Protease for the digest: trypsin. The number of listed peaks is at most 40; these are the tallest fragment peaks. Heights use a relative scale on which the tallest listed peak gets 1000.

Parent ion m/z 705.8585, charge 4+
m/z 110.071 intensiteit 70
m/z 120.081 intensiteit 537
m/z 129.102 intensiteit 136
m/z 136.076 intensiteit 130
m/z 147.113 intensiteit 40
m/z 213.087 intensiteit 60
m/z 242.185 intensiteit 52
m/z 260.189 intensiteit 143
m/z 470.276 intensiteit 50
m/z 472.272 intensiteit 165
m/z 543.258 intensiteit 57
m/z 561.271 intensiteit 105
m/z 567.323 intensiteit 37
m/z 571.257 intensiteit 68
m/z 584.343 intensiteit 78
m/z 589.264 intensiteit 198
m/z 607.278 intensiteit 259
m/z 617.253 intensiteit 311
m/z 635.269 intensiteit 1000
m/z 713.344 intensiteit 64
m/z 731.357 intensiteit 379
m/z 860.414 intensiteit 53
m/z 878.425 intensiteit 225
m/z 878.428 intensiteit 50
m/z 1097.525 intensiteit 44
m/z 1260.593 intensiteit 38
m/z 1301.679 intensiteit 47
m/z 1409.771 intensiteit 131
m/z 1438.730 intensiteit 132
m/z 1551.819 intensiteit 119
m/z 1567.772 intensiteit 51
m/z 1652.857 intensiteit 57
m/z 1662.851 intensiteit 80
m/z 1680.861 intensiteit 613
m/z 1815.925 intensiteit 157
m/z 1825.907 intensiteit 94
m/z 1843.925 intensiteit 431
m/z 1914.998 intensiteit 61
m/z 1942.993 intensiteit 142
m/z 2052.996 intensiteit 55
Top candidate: IKLDNPSGSLEFHLEYVFN(deam)GSPDIK
Probability: 0.95
Mods: deamidation on N19 | Calculated monoisotopic mass: 2819.4018 Da | Error: +1.1 ppm | Bonds covered: 12 of 24 | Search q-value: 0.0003
Assignments: 1680.861 (b15); 120.081 (Imm-F); 1843.925 (b16); 731.357 (y7); 878.425 (y8); 472.272 (y4); 1815.925 (a16); 1942.993 (b17); 129.102 (y1-H2O); 1438.730 (b13); 136.076 (Imm-Y); 1551.819 (b14); 1825.907 (b16-H2O); 1662.851 (b15-H2O); 584.343 (b5); 110.071 (Imm-H); 713.344 (y7-H2O); 1914.998 (a17); 213.087 (internal PD); 1652.857 (a15); 543.258 (internal HLEY); 2052.996 (y18); 860.414 (y23 3+); 242.185 (b2); 1301.679 (b12); 147.113 (y1)